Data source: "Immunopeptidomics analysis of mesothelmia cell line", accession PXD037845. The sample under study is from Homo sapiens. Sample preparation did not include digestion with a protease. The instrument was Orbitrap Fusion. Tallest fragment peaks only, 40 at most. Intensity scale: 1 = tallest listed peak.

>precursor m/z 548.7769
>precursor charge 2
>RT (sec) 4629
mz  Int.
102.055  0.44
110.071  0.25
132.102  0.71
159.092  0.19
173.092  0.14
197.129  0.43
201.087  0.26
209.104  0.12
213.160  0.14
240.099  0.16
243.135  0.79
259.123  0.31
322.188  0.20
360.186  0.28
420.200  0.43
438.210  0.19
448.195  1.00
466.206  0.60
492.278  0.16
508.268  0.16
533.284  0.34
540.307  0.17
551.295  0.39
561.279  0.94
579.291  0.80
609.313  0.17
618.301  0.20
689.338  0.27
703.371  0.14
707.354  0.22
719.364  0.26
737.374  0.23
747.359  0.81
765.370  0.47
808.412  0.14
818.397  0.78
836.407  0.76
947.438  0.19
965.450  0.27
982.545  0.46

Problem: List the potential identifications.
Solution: EQAHLWAEL
Confidence: 99%

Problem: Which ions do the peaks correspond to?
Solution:
a1 102.055
imm(H) 110.071
y1 132.102
imm(W) 159.092
int AE-CO 173.092
int AE 201.087
int AH 209.104
b2-H2O 240.099
y2-H2O 243.135
int AHL 322.188
a4 438.210
b4-H2O 448.195
b4 466.206
int AHLW 508.268
a5 551.295
b5-H2O 561.279
b5 579.291
a6 737.374
b6-H2O 747.359
b6 765.370
a7 808.412
b7-H2O 818.397
b7 836.407
b8-H2O 947.438
b8 965.450